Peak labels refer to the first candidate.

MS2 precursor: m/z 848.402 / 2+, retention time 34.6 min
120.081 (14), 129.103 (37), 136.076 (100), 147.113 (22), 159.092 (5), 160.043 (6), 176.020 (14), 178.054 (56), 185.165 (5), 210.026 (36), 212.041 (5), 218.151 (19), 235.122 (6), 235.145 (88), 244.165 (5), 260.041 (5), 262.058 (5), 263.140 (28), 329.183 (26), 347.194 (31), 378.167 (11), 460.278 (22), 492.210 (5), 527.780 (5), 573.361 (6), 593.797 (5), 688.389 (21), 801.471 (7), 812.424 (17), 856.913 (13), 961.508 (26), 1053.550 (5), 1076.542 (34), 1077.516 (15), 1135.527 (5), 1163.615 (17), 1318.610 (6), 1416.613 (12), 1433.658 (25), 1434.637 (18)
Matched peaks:
147.113  y(1)
218.151  y(2)
347.194  y(3)
460.278  y(4)
573.361  y(5)
688.389  y(6)
801.471  y(7)
961.508  y(8)
1076.542  y(9)
1433.658  y(12)
263.140  b(2)
378.167  b(3)
492.210  b(4)
129.103  y(1)-H2O
329.183  y(3)-H2O
593.797  y(10)-H2O(2+)
235.145  a(2)
136.076  Y immonium
Putative IDs:
* YVDNQDC[Carbamidomethyl]IDLIEAK (99%)
PTMs: carbamidomethylation on C7; Molecular formula: C72H114N18O27S; Monoisotopic mass: 1694.7822 Da; Explained intensity: 65%; Backbone bonds with an ion: 12 of 13; Protein match: Unconventional myosin-VI (MYO6, Q9UM54); Position in protein: 508-521; Species: Homo sapiens; Neutral mass: 1694.789 Da

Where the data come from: Organism of origin: Homo sapiens. The sample: strain: HUVEC; material: endothelial cell lysate immunoprecipitate; treatment: VEGF; time: 10 min; extract: control IP (mouse IgG); method: nanoLC-MS/MS Q Exactive, label-free DDA. Fragmented by HCD.